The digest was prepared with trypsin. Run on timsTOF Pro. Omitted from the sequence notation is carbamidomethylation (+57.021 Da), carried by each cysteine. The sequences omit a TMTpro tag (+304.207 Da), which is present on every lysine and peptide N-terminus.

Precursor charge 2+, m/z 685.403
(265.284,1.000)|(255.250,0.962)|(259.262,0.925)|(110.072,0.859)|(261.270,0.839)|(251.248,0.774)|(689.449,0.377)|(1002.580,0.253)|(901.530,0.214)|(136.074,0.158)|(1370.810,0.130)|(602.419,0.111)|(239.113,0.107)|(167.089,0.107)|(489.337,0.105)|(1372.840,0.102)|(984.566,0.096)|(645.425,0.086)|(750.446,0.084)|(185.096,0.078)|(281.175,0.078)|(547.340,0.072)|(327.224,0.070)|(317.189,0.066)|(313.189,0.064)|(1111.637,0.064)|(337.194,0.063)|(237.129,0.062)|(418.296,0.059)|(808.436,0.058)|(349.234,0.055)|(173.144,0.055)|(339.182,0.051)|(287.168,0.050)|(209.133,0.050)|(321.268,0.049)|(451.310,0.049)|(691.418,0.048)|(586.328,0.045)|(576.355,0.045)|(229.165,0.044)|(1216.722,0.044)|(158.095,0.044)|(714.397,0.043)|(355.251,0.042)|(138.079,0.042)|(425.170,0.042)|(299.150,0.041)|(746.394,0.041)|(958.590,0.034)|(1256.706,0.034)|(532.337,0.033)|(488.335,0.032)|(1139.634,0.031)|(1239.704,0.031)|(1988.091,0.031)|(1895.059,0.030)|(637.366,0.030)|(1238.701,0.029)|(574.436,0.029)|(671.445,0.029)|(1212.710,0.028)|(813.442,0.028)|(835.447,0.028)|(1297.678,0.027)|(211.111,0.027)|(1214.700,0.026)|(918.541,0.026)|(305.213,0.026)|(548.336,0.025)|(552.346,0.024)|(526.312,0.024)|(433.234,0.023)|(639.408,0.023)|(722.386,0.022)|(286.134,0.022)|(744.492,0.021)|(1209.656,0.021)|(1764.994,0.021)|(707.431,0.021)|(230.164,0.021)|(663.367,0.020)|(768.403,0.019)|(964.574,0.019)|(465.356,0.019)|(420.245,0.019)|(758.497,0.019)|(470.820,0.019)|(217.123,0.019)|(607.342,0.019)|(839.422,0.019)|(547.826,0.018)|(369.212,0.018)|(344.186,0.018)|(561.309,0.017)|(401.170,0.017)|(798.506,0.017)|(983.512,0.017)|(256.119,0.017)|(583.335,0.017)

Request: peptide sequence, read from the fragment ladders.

Precursor neutral mass is 1368.791 Da (m/z 685.403, charge state 2+).

The b series is read from the N-terminus and starts from a proton (1.007):
b1 418.296: +417.289 = L/I with the terminal +304.21
b2 489.337: +71.041 = A
b3 602.419: +113.082 = L/I
b4 689.449: +87.030 = S
b6 901.530: +212.081 = possibly D + P (order not shown)
b7 1002.580: +101.050 = T
b8 1139.634: +137.054 = H
b9 1238.701: +99.067 = V
The whole peptide (MH+ - H2O) lies 113.09 above the last b ion, matching L/I

Together the steps give LALS<212.081>THVL, with each open stretch written as its mass. Mass does not tell L from I, so L stands for either.

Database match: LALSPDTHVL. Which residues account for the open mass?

The gap of 212.081 is PD, calculated 212.080.
Whole peptide: calculated 1368.794 Da, measured 1368.791.

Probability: 0.99
Explained peaks: 418.296 = b1; 489.337 = b2; 602.419 = b3; 689.449 = b4; 901.530 = b6; 1002.580 = b7; 1139.634 = b8; 1238.701 = b9; 671.445 = b4-H2O; 984.566 = b7-H2O; 561.309 = b8-H2O²⁺; 1111.637 = a8; 369.212 = internal ALSP; 110.072 = H immonium; 305.213 = cleaved tag; 1239.704 = b9 13C